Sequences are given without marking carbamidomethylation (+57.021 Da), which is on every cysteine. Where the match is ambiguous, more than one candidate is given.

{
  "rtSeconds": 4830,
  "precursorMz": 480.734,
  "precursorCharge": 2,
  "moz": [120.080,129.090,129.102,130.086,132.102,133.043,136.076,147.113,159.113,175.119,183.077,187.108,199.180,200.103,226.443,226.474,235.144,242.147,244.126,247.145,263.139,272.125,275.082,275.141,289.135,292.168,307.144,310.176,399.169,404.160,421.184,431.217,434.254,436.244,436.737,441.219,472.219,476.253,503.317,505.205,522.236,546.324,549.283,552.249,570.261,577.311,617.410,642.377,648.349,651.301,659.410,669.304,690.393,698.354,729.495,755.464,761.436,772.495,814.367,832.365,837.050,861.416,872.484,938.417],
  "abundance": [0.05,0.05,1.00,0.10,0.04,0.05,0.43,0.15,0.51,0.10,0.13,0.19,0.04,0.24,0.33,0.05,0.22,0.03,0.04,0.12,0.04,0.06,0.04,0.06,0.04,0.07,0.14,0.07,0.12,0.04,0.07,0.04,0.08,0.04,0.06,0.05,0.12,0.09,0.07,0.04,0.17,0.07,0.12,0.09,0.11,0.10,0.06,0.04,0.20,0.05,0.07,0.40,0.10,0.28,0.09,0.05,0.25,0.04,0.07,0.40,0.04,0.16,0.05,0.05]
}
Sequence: KYFTNCK (99%)
Chemical formula: C43H65N11O12S
Monoisotopic mass: 959.4535 Da
Explained intensity: 43%
Bond coverage: 6 of 6
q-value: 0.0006
Protein's organism: Homo sapiens
Measured neutral mass: 959.453 Da
Stretches of unproven order: none
Fragment annotation:
y1: 147.113
y2: 307.144
y3: 421.184
y4: 522.236
y5: 669.304
y6: 832.365
b2: 292.168
b6: 814.367
y1-H2O: 129.102
y1-NH3: 130.086
y2-H2O: 289.135
y3-NH3: 404.160
y4-NH3: 505.205
y5-H2O: 651.301
b2-NH3: 275.141
b6-NH3++: 399.169
prec-NH3++: 472.219
imm. F: 120.080
imm. C(cam): 133.043
imm. Y: 136.076

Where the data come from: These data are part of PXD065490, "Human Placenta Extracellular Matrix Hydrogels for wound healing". The sample comes from Homo sapiens. The sample: material: decellularized placental extracellular matrix. Protease used: trypsin. Instrument used: Orbitrap Exploris 480.